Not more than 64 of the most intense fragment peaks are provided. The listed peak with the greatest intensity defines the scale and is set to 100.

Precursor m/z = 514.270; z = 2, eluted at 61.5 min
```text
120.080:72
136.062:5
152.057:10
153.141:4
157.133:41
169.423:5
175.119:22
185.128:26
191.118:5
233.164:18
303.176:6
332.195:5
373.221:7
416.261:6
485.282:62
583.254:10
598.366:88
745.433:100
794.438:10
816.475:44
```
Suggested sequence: LAFLS(+79.97)LQR, firm
Calculated monoisotopic mass: 1026.5263 Da
Matched intensity: 89%
Backbone bonds with an ion: 6 of 7
Precursor neutral mass: 1026.525 Da
Fragment ions: 120.080 imm. F, 157.133 a2, 175.119 y1, 185.128 b2, 303.176 y2, 332.195 b3, 373.221 y6-H3PO4²⁺, 416.261 y3, 485.282 y4-H3PO4, 583.254 y4, 598.366 y5-H3PO4, 745.433 y6-H3PO4, 816.475 y7-H3PO4

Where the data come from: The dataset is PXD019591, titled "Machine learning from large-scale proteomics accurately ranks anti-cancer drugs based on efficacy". Species of origin: Homo sapiens. Proteomic and phosphoproteomic profiling of a panel of AML, esophageal and hepatocellular carcinoma cell lines, each grown in three independent cultures, to train a machine learning model that ranks anti-cancer drugs by efficacy. Runs are basal profiles without drug treatment. Experimental condition: material: cancer cell line. The sample was digested using trypsin. The mass spectrometer used for acquisition was Q Exactive Plus.